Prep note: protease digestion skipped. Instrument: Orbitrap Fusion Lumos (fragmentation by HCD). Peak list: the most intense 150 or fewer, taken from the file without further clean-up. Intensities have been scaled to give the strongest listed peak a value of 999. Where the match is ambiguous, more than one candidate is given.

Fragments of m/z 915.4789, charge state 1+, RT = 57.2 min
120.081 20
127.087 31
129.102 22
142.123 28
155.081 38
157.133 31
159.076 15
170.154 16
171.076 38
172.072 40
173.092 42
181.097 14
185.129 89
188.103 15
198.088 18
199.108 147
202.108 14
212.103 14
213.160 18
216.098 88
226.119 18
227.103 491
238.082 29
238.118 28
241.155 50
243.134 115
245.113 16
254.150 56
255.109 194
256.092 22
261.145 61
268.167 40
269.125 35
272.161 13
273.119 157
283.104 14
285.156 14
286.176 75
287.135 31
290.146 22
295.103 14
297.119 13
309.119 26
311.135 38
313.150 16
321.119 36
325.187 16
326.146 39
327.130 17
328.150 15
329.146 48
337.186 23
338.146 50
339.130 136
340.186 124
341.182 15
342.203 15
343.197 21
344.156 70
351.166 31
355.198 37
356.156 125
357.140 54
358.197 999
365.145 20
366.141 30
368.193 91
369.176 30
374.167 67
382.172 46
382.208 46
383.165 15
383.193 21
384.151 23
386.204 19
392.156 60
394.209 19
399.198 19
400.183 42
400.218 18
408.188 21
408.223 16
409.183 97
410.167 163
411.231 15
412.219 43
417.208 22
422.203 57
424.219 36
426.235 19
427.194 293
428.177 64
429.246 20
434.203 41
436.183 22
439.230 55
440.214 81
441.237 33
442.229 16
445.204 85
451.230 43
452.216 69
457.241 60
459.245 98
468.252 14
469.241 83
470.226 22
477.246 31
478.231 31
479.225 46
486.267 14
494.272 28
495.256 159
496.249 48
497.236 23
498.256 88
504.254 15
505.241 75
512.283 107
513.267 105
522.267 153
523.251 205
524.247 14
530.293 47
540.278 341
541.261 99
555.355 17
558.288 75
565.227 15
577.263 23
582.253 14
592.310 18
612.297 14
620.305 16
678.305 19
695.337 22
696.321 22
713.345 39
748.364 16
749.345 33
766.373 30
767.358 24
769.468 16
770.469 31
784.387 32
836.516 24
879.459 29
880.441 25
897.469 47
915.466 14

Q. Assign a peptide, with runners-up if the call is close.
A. IATNGTPEL
Confidence in the match: 99%
Next best: none in contention

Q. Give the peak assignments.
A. a2 = 157.133; b2 = 185.129; y2-H2O = 243.134; int(TNG-H2O) = 255.109; y2 = 261.145; int(ATN-H2O) = 269.125; int(TNG) = 273.119; b3 = 286.176; int(ATN) = 287.135; int(TPE) = 328.150; y3-H2O = 340.186; int(ATNG) = 344.156; y3 = 358.197; int(TNGT) = 374.167; b4-H2O = 382.208; b4-NH3 = 383.193; b4 = 400.218; a5 = 429.246; b5-H2O = 439.230; b5-NH3 = 440.214; y4-H2O = 441.237; b5 = 457.241; y4 = 459.245; y5-H2O = 498.256; a6 = 530.293; b6-H2O = 540.278; b6-NH3 = 541.261; b6 = 558.288; y6-H2O = 612.297; y7-H2O = 713.345; b8-H2O = 766.373; b8-NH3 = 767.358; b8 = 784.387; precursor-H2O = 897.469